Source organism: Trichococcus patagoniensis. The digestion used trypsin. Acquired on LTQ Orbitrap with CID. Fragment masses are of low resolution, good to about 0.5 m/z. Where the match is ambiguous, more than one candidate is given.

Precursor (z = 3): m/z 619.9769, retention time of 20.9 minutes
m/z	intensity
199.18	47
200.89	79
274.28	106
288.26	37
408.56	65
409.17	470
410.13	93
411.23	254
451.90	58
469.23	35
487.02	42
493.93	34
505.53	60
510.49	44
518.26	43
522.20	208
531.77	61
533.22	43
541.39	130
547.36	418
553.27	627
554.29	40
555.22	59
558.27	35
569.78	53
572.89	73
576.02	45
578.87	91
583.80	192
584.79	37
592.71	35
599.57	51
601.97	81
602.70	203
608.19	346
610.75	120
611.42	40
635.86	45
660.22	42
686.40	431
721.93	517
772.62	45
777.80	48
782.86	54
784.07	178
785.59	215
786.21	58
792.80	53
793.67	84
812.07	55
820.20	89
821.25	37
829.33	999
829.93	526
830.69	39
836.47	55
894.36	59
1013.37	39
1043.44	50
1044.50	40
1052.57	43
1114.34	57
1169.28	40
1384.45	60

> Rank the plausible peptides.
SLSQATNIPTTAM[+15.9949]HDVR - 99%

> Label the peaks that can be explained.
y2 at 274.28, y9 at 1043.44, y9++ at 522.20, y10++ at 578.87, y11++ at 635.86, y12++ at 686.40, y13++ at 721.93, y14++ at 785.59, y15++ at 829.33, y15+++ at 553.27, b3 at 288.26, b10 at 1013.37, b15++ at 792.80, b5-H2O at 469.23, b15-H2O++ at 784.07, y9 isotope at 1044.50

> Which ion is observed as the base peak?
The ion observed at m/z 829.33 is y15++. It represents the last 15 residues (SQATNIPTTAMHDVR), charge 2+.